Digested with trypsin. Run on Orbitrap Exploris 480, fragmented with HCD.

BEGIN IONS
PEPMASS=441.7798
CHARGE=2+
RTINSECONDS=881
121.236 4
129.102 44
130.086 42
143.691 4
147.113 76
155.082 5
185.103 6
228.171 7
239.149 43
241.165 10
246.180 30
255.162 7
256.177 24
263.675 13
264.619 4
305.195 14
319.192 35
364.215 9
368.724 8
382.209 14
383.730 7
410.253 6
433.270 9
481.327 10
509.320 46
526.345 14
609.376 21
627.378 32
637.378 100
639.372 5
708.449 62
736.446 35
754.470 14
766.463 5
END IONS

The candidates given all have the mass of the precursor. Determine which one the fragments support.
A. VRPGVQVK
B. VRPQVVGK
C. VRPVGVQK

VRPGVQVK, listed as A. The matched b and y ions number 11 for A, 5 for B and 7 for C.

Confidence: very high, 98%
Marked peaks:
y1-18 129.102
y1-17 130.086
y1 147.113
PG internal 155.082
y2-18 228.171
b2-17 239.149
y2 246.180
b5^2 255.162
b2 256.177
b6^2 319.192
b7^2 368.724
PGVQ internal 382.209
y7-17^2 383.730
b4 410.253
precursor-17^2 433.270
a5 481.327
b5 509.320
y6 627.378
b6 637.378
a7 708.449
b7 736.446
y7-17 766.463